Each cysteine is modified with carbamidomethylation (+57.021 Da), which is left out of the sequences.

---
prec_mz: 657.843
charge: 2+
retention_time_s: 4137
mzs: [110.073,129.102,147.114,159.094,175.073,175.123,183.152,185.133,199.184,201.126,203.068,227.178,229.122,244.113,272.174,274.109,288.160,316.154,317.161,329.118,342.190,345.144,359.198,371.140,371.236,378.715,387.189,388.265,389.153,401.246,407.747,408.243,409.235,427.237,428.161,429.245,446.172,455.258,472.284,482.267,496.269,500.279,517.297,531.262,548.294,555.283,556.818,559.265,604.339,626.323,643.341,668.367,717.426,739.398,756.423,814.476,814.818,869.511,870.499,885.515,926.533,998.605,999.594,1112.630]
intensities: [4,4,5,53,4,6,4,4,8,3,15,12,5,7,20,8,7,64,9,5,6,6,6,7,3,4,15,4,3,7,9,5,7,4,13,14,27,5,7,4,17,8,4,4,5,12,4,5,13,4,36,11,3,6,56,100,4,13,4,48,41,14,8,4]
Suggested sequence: DSWGILFSHPR
ID confidence: 0.99
Other possibilities: none found
Molecular formula: C61H87N17O16; Calculated monoisotopic mass: 1313.6517 Da; Matched intensity: 46%; Backbone bonds with an ion: 9 of 10; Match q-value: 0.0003; Protein's organism: Homo sapiens; Stretches of unproven order: D1-S2
Fragment assignments:
y(6)	756.423
imm W	159.094
y(8)	926.533
y(5)	643.341
b(4)	446.172
y(2)	272.174
y(4)	496.269
b(2)	203.068
b(4)-18	428.161
y(7)	869.511
internal-IL	227.178
internal-IL-28	199.184
internal-WG	244.113
y(3)	409.235
b(3)-18	371.140
y(6)-17	739.398
y(1)	175.123
y(9)-17^2	548.294
b(5)	559.265
y(8)-17^2	455.258
a(2)	175.073
y(9)^2	556.818
a(5)	531.262
imm H	110.073
y(6)^2	378.715
b(3)	389.153

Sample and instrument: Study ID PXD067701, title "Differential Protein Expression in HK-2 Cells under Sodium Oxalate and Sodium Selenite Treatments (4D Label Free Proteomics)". The sample derives from Homo sapiens. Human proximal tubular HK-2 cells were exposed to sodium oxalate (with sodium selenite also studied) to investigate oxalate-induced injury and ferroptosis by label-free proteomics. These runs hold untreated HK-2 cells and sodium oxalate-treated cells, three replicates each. Conditions of this sample: strain: HK-2; material: cells. Enzyme used for proteolysis: trypsin. Which instrument and fragmentation? Q Exactive and HCD.